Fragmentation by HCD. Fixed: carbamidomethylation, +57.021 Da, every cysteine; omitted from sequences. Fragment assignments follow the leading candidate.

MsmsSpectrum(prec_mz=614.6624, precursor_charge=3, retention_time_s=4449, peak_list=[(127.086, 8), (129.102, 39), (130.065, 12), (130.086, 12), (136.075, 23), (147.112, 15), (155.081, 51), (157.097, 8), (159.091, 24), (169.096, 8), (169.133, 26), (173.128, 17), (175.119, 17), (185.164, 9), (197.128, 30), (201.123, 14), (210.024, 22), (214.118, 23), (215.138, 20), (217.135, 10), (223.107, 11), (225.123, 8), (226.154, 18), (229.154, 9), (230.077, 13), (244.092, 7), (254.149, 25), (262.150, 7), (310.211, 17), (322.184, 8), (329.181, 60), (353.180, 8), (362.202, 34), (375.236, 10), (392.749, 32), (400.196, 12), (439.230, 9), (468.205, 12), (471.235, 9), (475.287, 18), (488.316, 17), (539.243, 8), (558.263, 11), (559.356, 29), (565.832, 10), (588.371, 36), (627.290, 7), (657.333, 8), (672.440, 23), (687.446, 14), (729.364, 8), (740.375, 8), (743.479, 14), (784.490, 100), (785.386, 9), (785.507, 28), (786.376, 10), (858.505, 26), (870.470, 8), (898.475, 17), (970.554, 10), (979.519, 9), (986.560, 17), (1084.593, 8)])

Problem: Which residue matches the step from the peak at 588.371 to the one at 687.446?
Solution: Observed difference: 99.075. Matching residue: valine (V). Residue mass: 99.068.

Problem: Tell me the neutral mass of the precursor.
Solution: Evaluating 3 × (m/z − 1.00728) gives 1840.965 Da.

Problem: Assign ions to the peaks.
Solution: 784.490 -> y7 | 329.181 -> internal ISQ | 129.102 -> y1-H2O | 588.371 -> y5 | 362.202 -> y3 | 392.749 -> y7^2 | 159.091 -> W immonium | 214.118 -> b2 | 475.287 -> y4 | 310.211 -> internal PVL | 147.112 -> y1 | 687.446 -> y6 | 400.196 -> b3 | 130.086 -> y1-NH3 | 558.263 -> b5 | 970.554 -> y9 | 471.235 -> b4 | 1084.593 -> y10 | 740.375 -> b7-H2O | 627.290 -> b6-H2O

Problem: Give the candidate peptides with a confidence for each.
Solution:
* VNWASSINDAPVLISQK (99%)

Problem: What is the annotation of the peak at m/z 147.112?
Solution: m/z 147.112 is assigned as y1, that is, the last residue (K), charge 1+.

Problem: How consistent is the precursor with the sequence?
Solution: Theory gives m/z 614.6634; the error is then -1.6 ppm.